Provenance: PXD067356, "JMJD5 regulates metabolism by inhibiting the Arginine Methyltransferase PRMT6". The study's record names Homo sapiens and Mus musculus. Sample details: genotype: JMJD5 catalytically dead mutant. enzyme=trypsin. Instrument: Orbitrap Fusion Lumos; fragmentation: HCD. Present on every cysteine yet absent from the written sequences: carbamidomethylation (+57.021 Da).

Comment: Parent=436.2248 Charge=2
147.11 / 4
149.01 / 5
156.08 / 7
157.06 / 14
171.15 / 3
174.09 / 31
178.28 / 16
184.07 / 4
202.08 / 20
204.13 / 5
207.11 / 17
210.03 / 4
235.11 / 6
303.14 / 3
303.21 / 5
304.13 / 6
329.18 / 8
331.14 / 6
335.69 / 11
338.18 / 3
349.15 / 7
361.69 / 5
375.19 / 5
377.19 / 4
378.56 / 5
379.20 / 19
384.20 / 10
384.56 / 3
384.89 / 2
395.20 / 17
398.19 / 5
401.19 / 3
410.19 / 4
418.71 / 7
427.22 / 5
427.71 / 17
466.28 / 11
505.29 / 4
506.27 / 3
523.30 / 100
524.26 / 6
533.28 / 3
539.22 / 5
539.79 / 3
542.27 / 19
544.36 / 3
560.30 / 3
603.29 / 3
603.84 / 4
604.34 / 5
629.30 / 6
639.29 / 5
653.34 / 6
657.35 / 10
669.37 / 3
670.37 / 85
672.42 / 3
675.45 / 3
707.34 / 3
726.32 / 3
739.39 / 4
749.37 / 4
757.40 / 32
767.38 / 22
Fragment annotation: y1 +K 147.11, y2 +R 303.21, y3 +Y 466.28, y4 +G 523.30, y5 +F 670.37, y5++ 335.69, y6 +S 757.40, y6++ 379.20, b2 +NS 202.08, b3 +F 349.15, y4-H2O 505.29, y4-NH3 506.27, y5-NH3 653.34, y6-H2O 739.39, b2-H2O 184.07, b3-H2O 331.14, a2 174.09, p-H2O++ 427.22, p-NH3++ 427.71, int. SF-CO 207.11, int. SF 235.11, int. GYR 377.19, int. FGYR 524.26
Potential peptides:
  NSFGYRK: firm, 99%
Modifications: none
Molecular formula: C39H58N12O11
Precursor error: +0.3 ppm
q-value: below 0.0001
Observed mass: 870.435 Da
Order not fixed by the main ion series: none